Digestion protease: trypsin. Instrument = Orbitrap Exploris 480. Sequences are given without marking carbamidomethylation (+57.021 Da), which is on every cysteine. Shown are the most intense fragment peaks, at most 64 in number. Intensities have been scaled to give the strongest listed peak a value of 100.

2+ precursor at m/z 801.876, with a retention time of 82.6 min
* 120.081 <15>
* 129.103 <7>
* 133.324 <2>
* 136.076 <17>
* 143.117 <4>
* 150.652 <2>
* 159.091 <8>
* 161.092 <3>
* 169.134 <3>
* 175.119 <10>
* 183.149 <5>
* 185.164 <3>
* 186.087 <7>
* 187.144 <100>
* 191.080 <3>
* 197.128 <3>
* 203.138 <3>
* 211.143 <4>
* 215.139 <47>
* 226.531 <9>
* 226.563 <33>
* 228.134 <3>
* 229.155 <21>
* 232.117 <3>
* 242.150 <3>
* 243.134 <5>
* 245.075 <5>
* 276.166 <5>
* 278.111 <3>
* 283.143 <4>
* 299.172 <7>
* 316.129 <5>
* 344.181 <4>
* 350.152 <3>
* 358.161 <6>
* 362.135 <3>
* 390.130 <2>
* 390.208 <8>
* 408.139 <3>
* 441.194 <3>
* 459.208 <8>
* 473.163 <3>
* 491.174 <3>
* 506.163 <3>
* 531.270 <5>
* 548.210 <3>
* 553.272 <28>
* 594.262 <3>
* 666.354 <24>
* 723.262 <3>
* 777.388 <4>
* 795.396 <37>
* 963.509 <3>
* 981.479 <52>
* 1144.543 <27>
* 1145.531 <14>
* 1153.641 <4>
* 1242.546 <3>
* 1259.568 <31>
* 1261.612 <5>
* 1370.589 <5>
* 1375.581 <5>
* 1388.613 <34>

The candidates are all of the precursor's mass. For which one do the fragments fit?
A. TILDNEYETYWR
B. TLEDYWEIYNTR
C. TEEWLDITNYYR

B; TLEDYWEIYNTR.

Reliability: firm, 99%
Peak assignments: y1 (175.12); y2 (276.17); y3 (390.21); y4 (553.27); y5 (666.35); y6 (795.40); y7 (981.48); y8 (1144.54); y9 (1259.57); y10 (1388.61); b2 (215.14); b3 (344.18); b4 (459.21); y6-H2O (777.39); y9-NH3 (1242.55); y10-H2O (1370.59); b2-H2O (197.13); b4-H2O (441.19); a2 (187.14); int(LE) (243.13); int(ED) (245.08); int(YN) (278.11); int(WE) (316.13); int(YW) (350.15); int(LED) (358.16); int(EDY-H2O) (390.13); int(EDY) (408.14); Y immonium (136.08); W immonium (159.09)